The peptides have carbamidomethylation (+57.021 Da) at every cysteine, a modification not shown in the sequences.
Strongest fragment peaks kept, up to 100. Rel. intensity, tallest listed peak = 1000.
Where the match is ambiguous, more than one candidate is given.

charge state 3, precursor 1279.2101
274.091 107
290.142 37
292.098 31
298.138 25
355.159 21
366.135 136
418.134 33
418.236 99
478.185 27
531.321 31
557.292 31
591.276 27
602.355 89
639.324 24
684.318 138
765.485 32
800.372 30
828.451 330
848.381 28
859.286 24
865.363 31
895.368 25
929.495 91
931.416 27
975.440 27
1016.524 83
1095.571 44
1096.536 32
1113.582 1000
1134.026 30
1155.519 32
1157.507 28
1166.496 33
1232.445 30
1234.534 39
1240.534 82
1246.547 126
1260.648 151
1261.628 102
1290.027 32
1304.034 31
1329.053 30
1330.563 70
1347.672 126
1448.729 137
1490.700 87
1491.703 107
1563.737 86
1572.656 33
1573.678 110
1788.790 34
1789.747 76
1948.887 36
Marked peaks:
y2: 290.142
int PEA: 298.138
y3: 418.236
b5: 478.185
y4: 531.321
y10^2: 557.292
b6: 591.276
y5: 602.355
y7: 828.451
b8: 848.381
y8: 929.495
b9-H2O: 931.416
y9: 1016.524
y10-H2O: 1095.571
y10-NH3: 1096.536
y10: 1113.582
y11: 1260.648
y12: 1347.672
y13: 1448.729
y14: 1563.737
b14: 1572.656
y28-H3PO4^2: 1573.678
y18-H3PO4: 1948.887
Peptide: GFADSLEQTNHEKDSESS(ph)NDDTSFPSTPEAIKDR as its M+1 isotope (prob. 40%); GFADSLEQTNHEKDSES(ph)SNDDTSFPSTPEAIKDR as its M+1 isotope (prob. 20%); GFADSLEQTNHEKDS(ph)ESSNDDTSFPSTPEAIKDR as its M+1 isotope (prob. 15%); GFADSLEQTN(deam)HEKDSES(ph)SNDDTSFPSTPEAIKDR (prob. 5%); something else (prob. 20%)

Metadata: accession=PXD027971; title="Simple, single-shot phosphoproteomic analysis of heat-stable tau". Organisms in this study: Macaca mulatta and Rattus norvegicus. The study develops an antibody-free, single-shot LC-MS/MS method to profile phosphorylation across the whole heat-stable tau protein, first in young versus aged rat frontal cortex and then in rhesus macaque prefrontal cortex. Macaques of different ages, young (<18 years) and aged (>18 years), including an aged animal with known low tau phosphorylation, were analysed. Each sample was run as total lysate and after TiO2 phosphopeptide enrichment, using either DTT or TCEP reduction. The sample: material: dorsolateral prefrontal cortex; time: 19.5 years of age; age group: aged, low tau phosphorylation; extract: heat-stable fraction, TiO2 phosphopeptide enrichment. Enzyme used for proteolysis: trypsin. These spectra were measured on Q Exactive.